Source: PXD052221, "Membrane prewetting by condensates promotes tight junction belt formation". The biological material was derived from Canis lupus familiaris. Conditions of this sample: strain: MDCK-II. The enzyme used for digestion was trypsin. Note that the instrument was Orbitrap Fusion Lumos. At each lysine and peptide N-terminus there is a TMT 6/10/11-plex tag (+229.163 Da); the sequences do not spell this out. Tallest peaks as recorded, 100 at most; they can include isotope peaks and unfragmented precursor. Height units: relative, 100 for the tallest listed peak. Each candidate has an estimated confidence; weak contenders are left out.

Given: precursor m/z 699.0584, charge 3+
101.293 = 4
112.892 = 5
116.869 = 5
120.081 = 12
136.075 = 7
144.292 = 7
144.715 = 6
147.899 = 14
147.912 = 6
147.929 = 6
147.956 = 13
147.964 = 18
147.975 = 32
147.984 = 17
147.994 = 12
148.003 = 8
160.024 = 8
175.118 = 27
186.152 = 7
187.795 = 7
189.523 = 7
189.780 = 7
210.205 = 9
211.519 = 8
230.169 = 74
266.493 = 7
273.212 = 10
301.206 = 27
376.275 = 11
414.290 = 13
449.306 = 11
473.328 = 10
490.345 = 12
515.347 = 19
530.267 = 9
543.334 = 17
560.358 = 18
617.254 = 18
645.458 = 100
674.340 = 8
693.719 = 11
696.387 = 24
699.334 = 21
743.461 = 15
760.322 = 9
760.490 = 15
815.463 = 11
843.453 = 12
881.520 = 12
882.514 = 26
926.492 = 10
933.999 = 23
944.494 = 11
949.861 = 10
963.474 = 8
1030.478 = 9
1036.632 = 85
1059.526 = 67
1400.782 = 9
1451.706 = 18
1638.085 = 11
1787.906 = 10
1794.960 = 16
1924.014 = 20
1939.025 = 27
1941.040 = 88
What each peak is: 175.118: y1, 645.458: y3, 760.490: y4, 1036.632: y6, 1794.960: y12, 301.206: b1, 414.290: b2, 543.334: b3, 843.453: b5, 944.494: b6, 1059.526: b7, 530.267: b7 2+, 743.461: y4-NH3, 926.492: b6-H2O, 273.212: a1, 815.463: a5, 136.075: imm. Y, 230.169: cleaved tag
Likeliest peptide: ALEHYTDLYDIKR [0.99]
PTMs: only the fixed ones | Formula: C90[13C]8H153N21[15N]2O27 | Matched intensity: 44% | Bonds covered: 9 of 12 | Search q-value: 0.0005 | Species: Canis lupus | Neutral mass: 2094.153 Da | Residues whose order the peaks leave open: H4-Y5, L8-Y9, I11-K12